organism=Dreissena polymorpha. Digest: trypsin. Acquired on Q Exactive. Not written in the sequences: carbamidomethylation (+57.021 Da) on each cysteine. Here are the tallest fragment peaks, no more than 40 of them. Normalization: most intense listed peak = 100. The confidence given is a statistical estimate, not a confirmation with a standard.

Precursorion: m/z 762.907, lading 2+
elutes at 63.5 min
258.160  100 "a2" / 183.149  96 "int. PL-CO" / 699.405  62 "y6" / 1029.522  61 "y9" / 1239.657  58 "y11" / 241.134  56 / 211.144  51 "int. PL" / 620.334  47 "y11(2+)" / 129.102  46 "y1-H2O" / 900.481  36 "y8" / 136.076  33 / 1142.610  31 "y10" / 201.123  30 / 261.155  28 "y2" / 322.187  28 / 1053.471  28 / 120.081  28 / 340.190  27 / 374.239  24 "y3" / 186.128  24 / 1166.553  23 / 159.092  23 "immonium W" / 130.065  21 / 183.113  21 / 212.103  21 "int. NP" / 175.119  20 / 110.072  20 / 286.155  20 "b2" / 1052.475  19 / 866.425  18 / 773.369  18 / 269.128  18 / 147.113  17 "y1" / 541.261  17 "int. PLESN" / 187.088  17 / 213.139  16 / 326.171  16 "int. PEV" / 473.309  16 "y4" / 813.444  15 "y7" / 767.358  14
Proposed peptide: WVPLESNPEVLNK [99%]
PTMs: none | Molecular formula: C70H109N17O21 | Cleavages seen: 10 of 12 | Species: Dreissena polymorpha | Residues the ladder does not order: W1-V2, P8-E9